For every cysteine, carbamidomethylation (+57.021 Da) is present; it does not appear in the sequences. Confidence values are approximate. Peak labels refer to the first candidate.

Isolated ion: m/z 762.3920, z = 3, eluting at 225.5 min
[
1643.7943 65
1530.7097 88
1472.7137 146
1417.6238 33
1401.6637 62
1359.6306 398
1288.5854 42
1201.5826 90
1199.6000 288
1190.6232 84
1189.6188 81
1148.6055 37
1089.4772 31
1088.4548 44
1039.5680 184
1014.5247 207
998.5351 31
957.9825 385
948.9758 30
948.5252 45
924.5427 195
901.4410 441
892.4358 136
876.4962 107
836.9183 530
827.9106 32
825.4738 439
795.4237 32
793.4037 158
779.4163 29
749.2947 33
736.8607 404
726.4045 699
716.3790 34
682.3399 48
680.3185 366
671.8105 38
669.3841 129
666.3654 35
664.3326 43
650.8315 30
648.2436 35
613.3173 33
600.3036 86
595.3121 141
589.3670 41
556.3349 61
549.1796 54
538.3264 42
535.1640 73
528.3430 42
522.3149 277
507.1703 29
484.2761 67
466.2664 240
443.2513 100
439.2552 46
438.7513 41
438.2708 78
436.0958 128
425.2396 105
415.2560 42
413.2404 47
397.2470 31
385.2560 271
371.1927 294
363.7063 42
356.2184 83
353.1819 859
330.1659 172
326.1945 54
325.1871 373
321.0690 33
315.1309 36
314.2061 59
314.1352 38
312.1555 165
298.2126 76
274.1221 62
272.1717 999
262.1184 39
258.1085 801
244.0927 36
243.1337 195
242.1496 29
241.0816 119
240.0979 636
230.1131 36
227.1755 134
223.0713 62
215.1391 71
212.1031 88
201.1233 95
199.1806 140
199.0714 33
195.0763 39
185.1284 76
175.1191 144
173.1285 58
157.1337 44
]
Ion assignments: 175.1191: y1 +R, 272.1717: y2 +P, 385.2560: y3 +I, 522.3149: y4 +H, 669.3841: y5 +F, 726.4045: y6 +G, 363.7063: y6(2+), 825.4738: y7 +V, 413.2404: y7(2+), 924.5427: y8 +V, 1039.5680: y9 +D, 1199.6000: y10 +C, 600.3036: y10(2+), 1359.6306: y11 +C, 680.3185: y11(2+), 1472.7137: y12 +L, 736.8607: y12(2+), 793.4037: y13(2+) +L, 836.9183: y14(2+) +S, 901.4410: y15(2+) +E, 957.9825: y16(2+) +L, 1014.5247: y17(2+) +I, 258.1085: b2 +EQ, 371.1927: b3 +I, 484.2761: b4 +L, 613.3173: b5 +E, 671.8105: y11-NH3(2+), 827.9106: y14-H2O(2+), 892.4358: y15-H2O(2+), 948.9758: y16-H2O(2+), 240.0979: b2-H2O, 241.0816: b2-NH3, 353.1819: b3-H2O, 466.2664: b4-H2O, 595.3121: b5-H2O, 682.3399: b6-H2O, 795.4237: b7-H2O, 230.1131: a2, 173.1285: internal-SL-CO, 199.1806: internal-IL-CO, 201.1233: internal-SL, 215.1391: internal-LE-CO, 227.1755: internal-IL, 242.1496: internal-QI, 243.1337: internal-LE, 274.1221: internal-LC, 312.1555: internal-LES-H2O, 314.2061: internal-SLL, 321.0690: internal-CC, 330.1659: internal-LES, 356.2184: internal-ILE, 436.0958: internal-CCD, 443.2513: internal-ILES, 535.1640: internal-CCDV, 549.1796: internal-LCCD
Best candidate: EQILESLLCCDVVGFHIPR [0.90]
Chemical formula: C100H161N27O30S2; Precursor mass error: +8.6 ppm; Share of listed intensity explained: 82%; Observed mass: 2284.154 Da; Stretches of unproven order: E1-Q2

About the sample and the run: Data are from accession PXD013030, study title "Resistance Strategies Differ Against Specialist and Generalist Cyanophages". Conditions of this sample: organism: Synechococcus; treatment: cyanophage infection. Enzyme: trypsin. Fragment spectra were generated by HCD and measured on Q Exactive.